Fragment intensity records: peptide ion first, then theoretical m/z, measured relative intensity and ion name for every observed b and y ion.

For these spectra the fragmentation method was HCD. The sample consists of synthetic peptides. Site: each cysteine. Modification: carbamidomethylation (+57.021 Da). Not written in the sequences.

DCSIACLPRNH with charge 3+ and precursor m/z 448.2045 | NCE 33
156.077, 999 [y1]
262.140, 49 [y4^2]
270.120, 27 [y2]
276.065, 183 [b2]
318.682, 63 [y5^2]
363.097, 37 [b3]
398.698, 193 [y6^2]
434.216, 567 [y7^2]
490.758, 83 [y8^2]
523.274, 746 [y4]
534.274, 88 [y9^2]
636.358, 183 [y5]
796.388, 176 [y6]
867.425, 280 [y7]

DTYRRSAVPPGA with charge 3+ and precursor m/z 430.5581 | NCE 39
147.076, 23 [y2]
217.082, 41 [b2]
244.129, 146 [y3]
341.182, 61 [y4]
346.677, 45 [b5^2]
390.193, 153 [b6^2]
425.712, 790 [b7^2]
475.246, 999 [b8^2]
523.773, 97 [b9^2]
537.296, 13 [y10^2]
572.299, 46 [b10^2]
600.810, 50 [b11^2]
850.417, 51 [b7]

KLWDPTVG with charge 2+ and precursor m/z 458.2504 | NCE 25
175.108, 413 [y2]
242.186, 24 [b2]
276.155, 13 [y3]
320.676, 14 [b5^2]
371.200, 94 [b6^2]
373.208, 90 [y4]
420.734, 14 [b7^2]
428.266, 81 [b3]
488.235, 37 [y5]
543.293, 230 [b4]
640.345, 28 [b5]
674.314, 8 [y6]
741.393, 999 [b6]
840.461, 49 [b7]

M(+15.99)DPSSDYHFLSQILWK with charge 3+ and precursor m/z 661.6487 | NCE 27
147.113, 22 [y1]
263.070, 223 [b2]
333.192, 56 [y2]
360.122, 4 [b3]
446.276, 21 [y3]
447.154, 4 [b4]
475.171, 16 [b8^2]
548.706, 5 [b9^2]
559.360, 7 [y4]
586.335, 18 [y9^2]
649.213, 16 [b6]
667.866, 125 [y10^2]
687.419, 6 [y5]
712.793, 6 [b12^2]
725.380, 15 [y11^2]
768.896, 65 [y12^2]
774.451, 45 [y6]
812.412, 106 [y13^2]
860.938, 999 [y14^2]
887.535, 65 [y7]
918.452, 76 [y15^2]
1034.603, 59 [y8]
1171.662, 21 [y9]
1334.726, 6 [y10]

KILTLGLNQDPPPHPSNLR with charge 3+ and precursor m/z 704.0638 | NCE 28
175.119, 5 [y1]
242.186, 11 [b2]
355.270, 17 [b3]
362.198, 21 [y6^2]
410.725, 50 [y7^2]
456.318, 7 [b4]
459.251, 170 [y8^2]
507.778, 999 [y9^2]
548.822, 4 [b10^2]
565.291, 4 [y10^2]
569.402, 30 [b5]
586.331, 90 [y5]
597.348, 5 [b11^2]
626.424, 5 [b6]
686.342, 45 [y12^2]
723.390, 6 [y6]
739.508, 20 [b7]
771.395, 27 [y14^2]
820.442, 85 [y7]
827.937, 7 [y15^2]
853.551, 6 [b8]
878.460, 19 [y16^2]
917.495, 46 [y8]
935.003, 42 [y17^2]
968.536, 13 [b18^2]
981.609, 6 [b9]
991.545, 14 [y18^2]
1014.548, 116 [y9]
1096.636, 340 [b10]
1129.575, 16 [y10]

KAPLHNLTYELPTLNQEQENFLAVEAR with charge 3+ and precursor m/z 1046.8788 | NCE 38
175.119, 503 [y1]
200.139, 100 [b2]
246.156, 999 [y2]
274.171, 14 [b5^2]
331.193, 43 [b6^2]
375.199, 701 [y3]
387.735, 24 [b7^2]
410.276, 48 [b4]
438.259, 95 [b8^2]
474.267, 472 [y4]
519.790, 88 [b9^2]
545.304, 769 [y5]
547.335, 314 [b5]
584.311, 363 [b10^2]
640.854, 112 [b11^2]
658.388, 534 [y6]
661.378, 104 [b6]
689.380, 48 [b12^2]
774.462, 149 [b7]
796.446, 28 [b14^2]
805.457, 334 [y7]
875.510, 143 [b8]
919.500, 560 [y8]
1038.573, 138 [b9]
1048.542, 427 [y9]
1167.616, 410 [b10]
1176.601, 497 [y10]
1280.700, 487 [b11]
1305.643, 447 [y11]
1433.702, 176 [y12]
1478.800, 25 [b13]
1547.745, 292 [y13]
1591.884, 24 [b14]
1660.829, 66 [y14]
1858.929, 64 [y16]

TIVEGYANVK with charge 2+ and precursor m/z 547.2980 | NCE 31
147.113, 28 [y1]
215.139, 791 [b2]
246.181, 33 [y2]
297.666, 2 [y5^2]
314.207, 84 [b3]
326.177, 7 [y6^2]
360.224, 111 [y3]
390.698, 1 [y7^2]
431.261, 115 [y4]
440.232, 32 [y8^2]
443.250, 15 [b4]
496.774, 2 [y9^2]
500.271, 2 [b5]
594.325, 60 [y5]
651.346, 530 [y6]
780.389, 504 [y7]
879.457, 999 [y8]
992.541, 9 [y9]

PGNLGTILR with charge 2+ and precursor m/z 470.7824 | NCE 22
155.081, 256 [b2]
175.119, 126 [y1]
269.124, 440 [b3]
288.203, 68 [y2]
382.208, 503 [b4]
393.745, 39 [y7^2]
401.287, 73 [y3]
439.230, 50 [b5]
502.335, 144 [y4]
540.278, 24 [b6]
559.356, 999 [y5]
653.362, 25 [b7]
672.440, 193 [y6]
766.446, 26 [b8]
786.483, 237 [y7]
843.505, 313 [y8]

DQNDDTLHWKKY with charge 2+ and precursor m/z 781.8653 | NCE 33
182.081, 110 [y1]
244.093, 827 [b2]
310.176, 999 [y2]
358.136, 104 [b3]
438.271, 387 [y3]
473.163, 107 [b4]
488.274, 29 [y7^2]
545.788, 38 [y8^2]
588.190, 49 [b5]
603.301, 37 [y9^2]
624.350, 325 [y4]
660.323, 106 [y10^2]
689.237, 74 [b6]
691.328, 165 [b11^2]
761.409, 300 [y5]
802.321, 66 [b7]
874.493, 53 [y6]
939.380, 214 [b8]
975.541, 105 [y7]
1090.568, 101 [y8]
1125.460, 68 [b9]
1205.595, 103 [y9]
1253.555, 67 [b10]
1319.638, 154 [y10]

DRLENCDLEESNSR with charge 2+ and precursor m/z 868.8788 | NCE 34
175.119, 174 [y1]
262.151, 53 [y2]
272.135, 95 [b2]
376.194, 39 [y3]
385.219, 17 [b3]
452.185, 20 [b7^2]
463.226, 250 [y4]
508.727, 11 [b8^2]
514.262, 125 [b4]
555.230, 12 [y9^2]
573.248, 18 [b9^2]
592.269, 220 [y5]
628.305, 46 [b5]
637.770, 9 [b10^2]
721.311, 96 [y6]
788.336, 69 [b6]
811.365, 999 [y13^2]
834.395, 427 [y7]
903.362, 437 [b7]
949.422, 81 [y8]
1016.447, 72 [b8]
1109.453, 68 [y9]
1145.489, 116 [b9]
1223.496, 121 [y10]
1274.532, 76 [b10]
1352.538, 51 [y11]
1361.564, 14 [b11]
1465.622, 38 [y12]
1475.607, 16 [b12]